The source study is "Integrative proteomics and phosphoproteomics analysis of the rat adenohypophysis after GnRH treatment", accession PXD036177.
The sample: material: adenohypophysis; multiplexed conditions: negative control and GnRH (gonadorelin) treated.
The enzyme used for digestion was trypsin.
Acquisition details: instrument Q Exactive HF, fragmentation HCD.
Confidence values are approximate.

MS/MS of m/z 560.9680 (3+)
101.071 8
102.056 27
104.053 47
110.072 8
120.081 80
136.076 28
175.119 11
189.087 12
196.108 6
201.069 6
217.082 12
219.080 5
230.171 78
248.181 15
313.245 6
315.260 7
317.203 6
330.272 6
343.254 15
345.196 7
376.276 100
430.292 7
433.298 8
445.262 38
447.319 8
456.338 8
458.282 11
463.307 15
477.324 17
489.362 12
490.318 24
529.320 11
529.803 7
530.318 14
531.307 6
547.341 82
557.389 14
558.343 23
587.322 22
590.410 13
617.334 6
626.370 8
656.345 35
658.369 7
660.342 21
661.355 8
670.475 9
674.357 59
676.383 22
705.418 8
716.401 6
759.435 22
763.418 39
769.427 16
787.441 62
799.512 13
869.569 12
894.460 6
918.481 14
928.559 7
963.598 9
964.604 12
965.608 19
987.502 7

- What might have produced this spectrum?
  [+229.1629]-DIESLMSEGNK[+229.1629]
Conf.: secure, 99%
Runners-up: none in contention

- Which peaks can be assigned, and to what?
  376.276 (y1) | 547.341 (y3) | 230.171 (whole tag) | 787.441 (b5) | 674.357 (b4) | 104.053 (immonium M) | 763.418 (y5) | 656.345 (b4-H2O) | 102.056 (immonium E) | 490.318 (y2) | 587.322 (b3) | 676.383 (y4) | 660.342 (y10-NH3++) | 769.427 (b5-H2O) | 918.481 (b6) | 530.318 (y3-NH3) | 189.087 (internal ES-CO) | 217.082 (internal ES) | 458.282 (b2) | 345.196 (b1) | 658.369 (y4-H2O) | 987.502 (b7-H2O) | 894.460 (y6) | 201.069 (internal MS-H2O) | 317.203 (a1) | 219.080 (internal MS)